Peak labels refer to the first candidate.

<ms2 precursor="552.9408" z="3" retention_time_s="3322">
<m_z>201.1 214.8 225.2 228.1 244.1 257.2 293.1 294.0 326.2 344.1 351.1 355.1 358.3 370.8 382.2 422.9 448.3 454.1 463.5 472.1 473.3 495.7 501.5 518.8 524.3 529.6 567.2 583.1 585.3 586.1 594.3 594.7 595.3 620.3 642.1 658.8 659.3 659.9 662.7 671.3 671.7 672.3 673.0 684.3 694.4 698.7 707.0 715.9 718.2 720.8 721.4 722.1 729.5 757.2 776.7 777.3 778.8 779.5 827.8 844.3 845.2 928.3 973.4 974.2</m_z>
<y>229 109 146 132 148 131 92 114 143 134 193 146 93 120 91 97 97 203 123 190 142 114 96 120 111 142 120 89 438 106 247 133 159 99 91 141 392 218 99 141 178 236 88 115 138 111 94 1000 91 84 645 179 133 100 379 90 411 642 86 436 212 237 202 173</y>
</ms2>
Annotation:
m/z 244.1: b3
m/z 257.2: y2
m/z 293.1: y5(2+)
m/z 344.1: y3
m/z 355.1: b4-H2O
m/z 422.9: b8(2+)
m/z 472.1: y4
m/z 567.2: y5-H2O
m/z 585.3: y5
m/z 586.1: y5+i
m/z 684.3: y6
m/z 844.3: b8
m/z 845.2: b8+i
m/z 928.3: y8
m/z 973.4: b9
Assignment: SGVEKDIDEVLQSHT
Match probability: 0.99
Modifications: none
Molecular formula: C69H113N19O28
Theoretical neutral mass: 1655.8002 Da
Precursor error: +0.2 ppm
Share of listed intensity explained: 23%
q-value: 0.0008
Neutral mass: 1655.801 Da
Order not fixed by the main ion series: S1-V3, E4-I7, H14-T15

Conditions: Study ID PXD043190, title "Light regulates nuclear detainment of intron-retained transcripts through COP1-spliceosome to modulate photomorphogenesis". The sample analysed here came from Arabidopsis thaliana. Sample conditions: genotype: DCS6 overexpression (YFP tag); treatment: immunoprecipitation bait DCS6 (YFP tag). Proteins were cut into peptides with trypsin. Mass spectrometer Orbitrap Fusion, fragmentation HCD. Fragments were measured at unit resolution, so match them within 0.5 m/z.